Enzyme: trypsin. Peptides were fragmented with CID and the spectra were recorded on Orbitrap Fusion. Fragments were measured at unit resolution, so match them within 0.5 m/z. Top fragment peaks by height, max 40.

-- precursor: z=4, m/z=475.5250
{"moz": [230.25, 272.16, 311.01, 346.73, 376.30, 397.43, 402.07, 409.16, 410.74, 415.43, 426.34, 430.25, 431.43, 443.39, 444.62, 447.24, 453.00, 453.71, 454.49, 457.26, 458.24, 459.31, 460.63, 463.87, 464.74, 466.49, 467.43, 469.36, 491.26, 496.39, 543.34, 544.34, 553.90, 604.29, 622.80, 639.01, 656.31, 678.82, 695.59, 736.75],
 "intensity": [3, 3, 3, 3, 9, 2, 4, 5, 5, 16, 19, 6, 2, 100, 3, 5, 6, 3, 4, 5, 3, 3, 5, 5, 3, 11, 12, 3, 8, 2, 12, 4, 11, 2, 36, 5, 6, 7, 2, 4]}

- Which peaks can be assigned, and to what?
  622.80 y10²⁺ | 426.34 b9³⁺ | 415.43 y10³⁺ | 543.34 b3 | 553.90 y9²⁺ | 678.82 y11²⁺ | 656.31 b4 | 430.25 b2 | 639.01 b9²⁺ | 544.34 b3 M+1 | 272.16 y2 | 496.39 y8²⁺ | 431.43 b2 M+1

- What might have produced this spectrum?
  (+229.16)-TVIIHDRPDITHPR (near certain, 99%)

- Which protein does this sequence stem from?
  SAFB-like transcription modulator (SLTM, Q9NWH9), residues 855 to 868.

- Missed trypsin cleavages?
  Count: 0.

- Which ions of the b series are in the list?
  b2, b3, b4 and b9.

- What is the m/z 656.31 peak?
  What appears at m/z 656.31 is b4, namely the first 4 residues (TVII), charge 1+.